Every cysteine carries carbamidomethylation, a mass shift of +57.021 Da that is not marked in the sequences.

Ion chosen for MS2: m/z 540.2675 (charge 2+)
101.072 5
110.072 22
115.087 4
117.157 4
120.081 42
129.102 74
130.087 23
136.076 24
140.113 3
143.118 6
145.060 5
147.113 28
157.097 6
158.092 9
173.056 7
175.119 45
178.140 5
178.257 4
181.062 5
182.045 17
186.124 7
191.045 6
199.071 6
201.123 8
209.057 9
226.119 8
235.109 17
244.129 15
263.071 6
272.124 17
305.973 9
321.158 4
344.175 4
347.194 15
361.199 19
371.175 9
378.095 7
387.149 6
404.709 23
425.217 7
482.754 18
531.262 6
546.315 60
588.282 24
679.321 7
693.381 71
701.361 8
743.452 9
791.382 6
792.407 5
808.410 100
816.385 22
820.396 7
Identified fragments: imm. F (120.081), internal-GV-CO (129.102), a2 (145.060), internal-GV (157.097), y1-NH3 (158.092), b2 (173.056), y1 (175.119), internal-GK (186.124), a3 (244.129), b3 (272.124), y2-NH3 (344.175), y5^2 (347.194), y2 (361.199), b4 (387.149), y6^2 (404.709), y8^2 (482.754), prec-H2O^2 (531.262), y4 (546.315), y5 (693.381), y6-NH3 (791.382), y6 (808.410)
Rank 1: DGVDFGKWR
Posterior probability: 99%
Could also be: none
Modifications: none; Monoisotopic mass: 1078.5196 Da; Mass error: +0.8 ppm; Bond coverage: 7 of 8; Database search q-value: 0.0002; Protein match: Fructose-bisphosphate aldolase B (ALDOB, P05062); Protein's organism: Homo sapiens; Observed mass: 1078.520 Da; Order taken from the database: G6-K7
Apparently also in the isolation window: DM[Oxidation]DLYSYR, charge 2, m/z 539.73; its peaks: b2 (263.071), b3 (378.095), y3 (425.217), y4 (588.282), y5 (701.361), y6 (816.385)

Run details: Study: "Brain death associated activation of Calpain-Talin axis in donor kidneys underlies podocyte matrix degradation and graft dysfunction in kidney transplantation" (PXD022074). Organism(s): Homo sapiens. Recorded for this sample: run type: fraction series; material: kidney cortex biopsy, pooled; fraction: gel slice 13. The peptides come from proteins digested with trypsin. Recorded on Q Exactive HF.